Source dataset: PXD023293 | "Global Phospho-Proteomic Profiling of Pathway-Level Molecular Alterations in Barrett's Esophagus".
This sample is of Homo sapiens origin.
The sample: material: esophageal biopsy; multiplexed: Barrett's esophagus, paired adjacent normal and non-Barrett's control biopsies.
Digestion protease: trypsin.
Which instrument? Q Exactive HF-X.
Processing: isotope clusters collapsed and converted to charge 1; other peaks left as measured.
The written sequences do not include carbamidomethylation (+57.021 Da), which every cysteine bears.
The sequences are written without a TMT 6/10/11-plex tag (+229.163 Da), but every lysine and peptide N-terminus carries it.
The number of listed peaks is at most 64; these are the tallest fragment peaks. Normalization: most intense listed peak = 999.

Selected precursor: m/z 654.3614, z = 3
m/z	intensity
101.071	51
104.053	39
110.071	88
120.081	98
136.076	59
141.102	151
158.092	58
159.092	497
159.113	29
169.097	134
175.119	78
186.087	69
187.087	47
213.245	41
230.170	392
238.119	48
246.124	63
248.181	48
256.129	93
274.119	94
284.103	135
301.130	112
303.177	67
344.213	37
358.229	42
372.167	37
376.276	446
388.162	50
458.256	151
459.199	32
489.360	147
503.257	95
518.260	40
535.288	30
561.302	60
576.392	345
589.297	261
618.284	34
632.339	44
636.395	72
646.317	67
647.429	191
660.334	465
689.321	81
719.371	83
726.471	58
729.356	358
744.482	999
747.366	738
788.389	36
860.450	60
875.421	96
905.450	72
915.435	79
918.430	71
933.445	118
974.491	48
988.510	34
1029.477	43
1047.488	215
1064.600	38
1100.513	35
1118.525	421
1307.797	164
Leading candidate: NNMASWNAVPASIK
Certainty: 0.99
Modified residues: only the fixed ones
Formula: C81[13C]8H143N21[15N]2O24S
Precursor mass error: +0.9 ppm
Bond coverage: 13 of 13
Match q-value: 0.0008
Protein's organism: Homo sapiens
Observed mass: 1960.062 Da
Order not shown by the fragments: none
Peak assignments:
- imm M, 104.053
- internal PA-28, 141.102
- internal NA-28, 158.092
- imm W, 159.092
- internal PA, 169.097
- internal NA, 186.087
- intact tag, 230.170
- internal PAS-18, 238.119
- internal SW-28, 246.124
- internal PAS, 256.129
- internal SW, 274.119
- internal WN, 301.130
- b1, 344.213
- internal WNA, 372.167
- y1, 376.276
- internal SWN, 388.162
- b2, 458.256
- internal ASWN, 459.199
- y2, 489.360
- a3, 561.302
- y3, 576.392
- b3, 589.297
- a4, 632.339
- y4, 647.429
- b4, 660.334
- a5, 719.371
- y5-18, 726.471
- b5-18, 729.356
- y5, 744.482
- b5, 747.366
- a6, 905.450
- b6-18, 915.435
- b6, 933.445
- b7-18, 1029.477
- b7, 1047.488
- b8-18, 1100.513
- b8, 1118.525